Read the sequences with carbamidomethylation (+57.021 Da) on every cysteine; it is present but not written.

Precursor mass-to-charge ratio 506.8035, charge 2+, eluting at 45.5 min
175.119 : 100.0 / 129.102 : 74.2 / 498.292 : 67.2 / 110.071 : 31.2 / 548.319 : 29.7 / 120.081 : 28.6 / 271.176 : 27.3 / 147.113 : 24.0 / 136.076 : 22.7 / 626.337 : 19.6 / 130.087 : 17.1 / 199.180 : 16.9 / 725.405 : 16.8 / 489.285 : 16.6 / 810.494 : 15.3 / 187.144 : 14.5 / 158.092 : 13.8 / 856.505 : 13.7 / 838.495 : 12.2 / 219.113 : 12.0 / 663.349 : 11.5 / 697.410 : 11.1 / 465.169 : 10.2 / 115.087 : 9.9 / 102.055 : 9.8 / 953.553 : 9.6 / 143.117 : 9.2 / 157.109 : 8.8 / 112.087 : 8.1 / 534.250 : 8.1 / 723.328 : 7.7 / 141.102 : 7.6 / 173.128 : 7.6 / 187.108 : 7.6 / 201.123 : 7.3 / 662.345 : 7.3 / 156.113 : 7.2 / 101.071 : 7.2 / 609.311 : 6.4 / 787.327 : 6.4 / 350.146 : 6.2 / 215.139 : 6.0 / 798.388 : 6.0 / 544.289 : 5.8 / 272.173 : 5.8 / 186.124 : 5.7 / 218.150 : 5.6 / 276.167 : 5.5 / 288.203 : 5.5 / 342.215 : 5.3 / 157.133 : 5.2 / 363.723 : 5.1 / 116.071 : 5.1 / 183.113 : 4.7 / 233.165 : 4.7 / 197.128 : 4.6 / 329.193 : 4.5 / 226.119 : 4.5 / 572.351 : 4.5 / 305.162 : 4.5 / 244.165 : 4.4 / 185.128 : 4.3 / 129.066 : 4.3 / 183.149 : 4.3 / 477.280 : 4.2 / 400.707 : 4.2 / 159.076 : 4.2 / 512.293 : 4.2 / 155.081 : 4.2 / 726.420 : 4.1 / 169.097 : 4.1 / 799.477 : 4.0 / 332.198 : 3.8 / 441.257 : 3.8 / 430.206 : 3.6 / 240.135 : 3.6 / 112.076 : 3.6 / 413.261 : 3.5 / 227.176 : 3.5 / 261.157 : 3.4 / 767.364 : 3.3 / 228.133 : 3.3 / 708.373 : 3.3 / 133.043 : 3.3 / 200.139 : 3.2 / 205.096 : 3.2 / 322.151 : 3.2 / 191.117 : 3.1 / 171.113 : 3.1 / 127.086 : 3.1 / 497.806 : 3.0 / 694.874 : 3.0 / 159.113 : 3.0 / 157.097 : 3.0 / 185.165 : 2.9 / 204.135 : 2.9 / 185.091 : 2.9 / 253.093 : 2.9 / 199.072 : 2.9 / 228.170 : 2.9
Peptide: RGNLANVIR
How sure: 99%
Modified residues: none | Error: -1.3 ppm | Explained intensity: 36%
Explained peaks:
m/z 112.09: Imm-R-NH3
m/z 157.11: y1-H2O
m/z 158.09: y1-NH3
m/z 175.12: y1
m/z 271.18: y2-NH3
m/z 288.20: y2
m/z 305.16: b6-NH3++
m/z 413.26: a4
m/z 441.26: b4
m/z 498.29: precursor-NH3++
m/z 512.29: b5
m/z 572.35: y5
m/z 609.31: b6-NH3
m/z 626.34: b6
m/z 697.41: a7
m/z 708.37: b7-NH3
m/z 725.41: b7
m/z 799.48: y7
m/z 810.49: a8
m/z 838.50: b8
m/z 856.51: y8

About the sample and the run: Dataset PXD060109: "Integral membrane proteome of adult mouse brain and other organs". Sampled organism(s): Mus musculus. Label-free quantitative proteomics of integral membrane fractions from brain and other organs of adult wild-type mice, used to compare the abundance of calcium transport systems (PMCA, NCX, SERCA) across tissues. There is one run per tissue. Sample details: genotype: wild type; material: lung; extract: integral membrane fraction (carbonate-extracted); time: adult. The digesting enzyme was trypsin.